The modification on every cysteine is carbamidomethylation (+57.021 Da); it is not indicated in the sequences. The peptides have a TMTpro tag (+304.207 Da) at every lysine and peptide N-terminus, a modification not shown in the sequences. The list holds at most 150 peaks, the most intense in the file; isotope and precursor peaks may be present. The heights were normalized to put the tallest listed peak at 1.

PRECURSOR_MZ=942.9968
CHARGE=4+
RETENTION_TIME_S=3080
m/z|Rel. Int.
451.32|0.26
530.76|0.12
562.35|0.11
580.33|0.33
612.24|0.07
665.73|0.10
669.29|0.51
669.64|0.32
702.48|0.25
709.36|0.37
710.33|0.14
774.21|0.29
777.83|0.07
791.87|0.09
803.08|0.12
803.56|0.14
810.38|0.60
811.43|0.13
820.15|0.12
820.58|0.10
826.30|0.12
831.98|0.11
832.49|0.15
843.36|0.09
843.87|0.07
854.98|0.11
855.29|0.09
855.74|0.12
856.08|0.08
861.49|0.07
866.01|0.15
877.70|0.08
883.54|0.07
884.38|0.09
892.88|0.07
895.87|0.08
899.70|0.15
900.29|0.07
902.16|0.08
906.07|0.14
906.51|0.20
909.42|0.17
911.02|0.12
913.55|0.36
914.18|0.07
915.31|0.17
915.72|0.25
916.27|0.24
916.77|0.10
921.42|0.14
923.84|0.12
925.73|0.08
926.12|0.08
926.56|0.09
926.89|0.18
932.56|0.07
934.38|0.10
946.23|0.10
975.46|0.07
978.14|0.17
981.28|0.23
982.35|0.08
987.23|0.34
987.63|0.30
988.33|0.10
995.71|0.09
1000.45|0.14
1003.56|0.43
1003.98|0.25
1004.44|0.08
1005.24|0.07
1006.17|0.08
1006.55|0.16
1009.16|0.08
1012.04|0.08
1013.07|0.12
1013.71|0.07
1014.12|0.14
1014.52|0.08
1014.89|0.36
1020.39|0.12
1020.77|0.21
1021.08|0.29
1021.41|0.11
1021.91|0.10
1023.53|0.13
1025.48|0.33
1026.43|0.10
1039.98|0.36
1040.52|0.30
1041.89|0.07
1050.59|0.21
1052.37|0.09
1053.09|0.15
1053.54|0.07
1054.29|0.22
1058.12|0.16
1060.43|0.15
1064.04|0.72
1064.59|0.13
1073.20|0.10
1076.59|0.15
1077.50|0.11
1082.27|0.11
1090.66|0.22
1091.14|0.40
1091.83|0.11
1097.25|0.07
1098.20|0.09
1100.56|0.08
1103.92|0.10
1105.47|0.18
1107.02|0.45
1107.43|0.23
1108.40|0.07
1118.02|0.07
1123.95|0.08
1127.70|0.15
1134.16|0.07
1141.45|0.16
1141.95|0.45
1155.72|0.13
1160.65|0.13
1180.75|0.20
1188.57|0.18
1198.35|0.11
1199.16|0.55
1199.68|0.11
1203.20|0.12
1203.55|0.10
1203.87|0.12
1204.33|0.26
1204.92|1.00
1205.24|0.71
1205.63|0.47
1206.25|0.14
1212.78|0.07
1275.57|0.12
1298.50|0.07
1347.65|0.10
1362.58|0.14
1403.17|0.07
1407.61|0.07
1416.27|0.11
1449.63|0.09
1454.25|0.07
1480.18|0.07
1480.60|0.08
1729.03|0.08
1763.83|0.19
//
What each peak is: 451.32: y1 +K, 580.33: y2 +E, 709.36: y3 +E, 810.38: y4 +T, 1025.48: y6 +SQ, 1188.57: y7 +Y, 1275.57: y8 +S, 1362.58: y9 +S, 1449.63: y10 +S, 1763.83: y13 +VSQ, 530.76: b6^2, 946.23: b11^2, 1003.56: b12^2 +D, 669.29: b12^3, 1053.09: b13^2 +V, 1160.65: b15^2 +SQ, 1204.33: b16^2 +S, 1416.27: b20^2, 1480.18: b21^2 +Q, 987.23: b21^3, 1064.04: b23^3 +TE, 1107.02: b24^3 +E, 562.35: y2-H2O, 921.42: y5-NH3, 913.55: b5-H2O, 710.33: y3+i, 811.43: y4+i, 1026.43: y6+i
Match: RLHYGENGVQKDVSQSSSYSQTEEK (prob. 99%)
Mods: only the fixed ones; Chemical formula: C143[13C]21H261N39[15N]6O55; Theoretical neutral mass: 3767.9536 Da; Precursor error: +1.2 ppm; Protein's organism: Macaca mulatta

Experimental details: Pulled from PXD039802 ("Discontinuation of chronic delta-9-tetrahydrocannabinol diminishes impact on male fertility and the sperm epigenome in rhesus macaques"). Sampled organism(s): Macaca mulatta. Digestion of the proteins employed trypsin. The mass spectrometer was Orbitrap Fusion. The fragment scans are low resolution (about ±0.5 m/z).